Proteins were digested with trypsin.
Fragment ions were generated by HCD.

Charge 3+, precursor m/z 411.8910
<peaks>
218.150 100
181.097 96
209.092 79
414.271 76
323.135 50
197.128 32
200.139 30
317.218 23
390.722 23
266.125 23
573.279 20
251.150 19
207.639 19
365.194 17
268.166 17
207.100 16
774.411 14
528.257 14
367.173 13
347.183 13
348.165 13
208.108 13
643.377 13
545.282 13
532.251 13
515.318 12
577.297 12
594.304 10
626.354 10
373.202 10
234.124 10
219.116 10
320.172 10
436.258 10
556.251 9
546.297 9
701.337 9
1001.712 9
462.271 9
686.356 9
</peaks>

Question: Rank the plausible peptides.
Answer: EPNLHQTPVAK
Confidence: almost certain

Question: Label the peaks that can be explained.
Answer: [(218.150, "y_2 +AK"), (317.218, "y_3 +V"), (414.271, "y_4 +P"), (207.639, "y_4^2+"), (515.318, "y_5 +T"), (643.377, "y_6 +Q"), (390.722, "y_7^2+ +H"), (200.139, "y_2-H2O"), (626.354, "y_6-NH3"), (209.092, "b_2-H2O"), (323.135, "b_3-H2O"), (573.279, "b_5-H2O"), (701.337, "b_6-H2O"), (197.128, "int(PV)"), (251.150, "int(LH)"), (266.125, "int(HQ)"), (268.166, "int(PVA)"), (365.194, "int(NLH)"), (367.173, "int(HQT)")]